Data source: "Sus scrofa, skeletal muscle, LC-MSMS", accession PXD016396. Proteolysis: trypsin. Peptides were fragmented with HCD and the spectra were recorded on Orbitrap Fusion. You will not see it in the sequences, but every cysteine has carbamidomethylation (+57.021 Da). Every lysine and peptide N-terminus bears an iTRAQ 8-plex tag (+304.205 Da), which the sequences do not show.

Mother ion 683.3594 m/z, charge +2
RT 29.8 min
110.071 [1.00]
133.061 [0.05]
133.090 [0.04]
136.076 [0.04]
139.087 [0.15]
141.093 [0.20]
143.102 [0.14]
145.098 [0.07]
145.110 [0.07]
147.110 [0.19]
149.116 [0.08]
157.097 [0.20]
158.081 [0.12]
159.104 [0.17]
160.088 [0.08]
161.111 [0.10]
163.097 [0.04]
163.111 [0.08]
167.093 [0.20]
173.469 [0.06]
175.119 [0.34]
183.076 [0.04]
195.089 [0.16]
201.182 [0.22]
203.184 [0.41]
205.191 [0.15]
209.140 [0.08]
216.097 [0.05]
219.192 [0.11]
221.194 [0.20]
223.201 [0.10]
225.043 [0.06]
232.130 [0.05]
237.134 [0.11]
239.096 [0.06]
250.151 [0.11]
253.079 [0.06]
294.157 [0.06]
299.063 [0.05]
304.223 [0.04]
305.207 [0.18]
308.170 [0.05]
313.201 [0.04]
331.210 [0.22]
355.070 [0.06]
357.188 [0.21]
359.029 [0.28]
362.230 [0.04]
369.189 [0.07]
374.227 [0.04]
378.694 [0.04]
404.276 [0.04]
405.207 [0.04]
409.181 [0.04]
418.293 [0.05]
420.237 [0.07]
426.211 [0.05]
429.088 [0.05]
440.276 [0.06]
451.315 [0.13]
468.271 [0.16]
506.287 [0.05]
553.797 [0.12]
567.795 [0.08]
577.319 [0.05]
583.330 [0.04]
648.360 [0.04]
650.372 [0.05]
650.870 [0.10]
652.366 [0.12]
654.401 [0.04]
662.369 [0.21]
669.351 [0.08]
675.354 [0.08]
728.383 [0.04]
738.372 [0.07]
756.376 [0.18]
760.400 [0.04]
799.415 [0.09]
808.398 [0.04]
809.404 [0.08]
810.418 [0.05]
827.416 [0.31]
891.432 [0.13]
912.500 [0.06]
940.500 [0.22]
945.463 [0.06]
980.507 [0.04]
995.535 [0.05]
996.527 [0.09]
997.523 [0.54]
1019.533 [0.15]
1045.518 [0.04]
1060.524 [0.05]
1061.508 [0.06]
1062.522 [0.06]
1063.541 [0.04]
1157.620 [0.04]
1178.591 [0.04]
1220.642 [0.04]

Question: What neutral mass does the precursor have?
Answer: The value is 1364.704 Da, the product of (m/z − 1.00728) and 2.

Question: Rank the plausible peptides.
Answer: YSNSALGHVN (99%)

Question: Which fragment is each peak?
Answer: {"110.071": "immonium H", "997.523": "b7", "827.416": "b5", "940.500": "b6", "756.376": "b4", "468.271": "b1", "809.404": "b5-H2O", "567.795": "b8++", "669.351": "b3", "738.372": "b4-H2O", "369.189": "y3", "294.157": "internal-GHV", "440.276": "a1", "232.130": "y2", "426.211": "y4", "308.170": "internal-LGH", "133.061": "y1", "980.507": "b7-NH3", "136.076": "immonium Y", "409.181": "y4-NH3", "728.383": "a4"}

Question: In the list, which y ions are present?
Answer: y1, y2, y3 and y4.

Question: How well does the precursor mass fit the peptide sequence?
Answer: Calc. m/z 683.3568, error +3.7 ppm.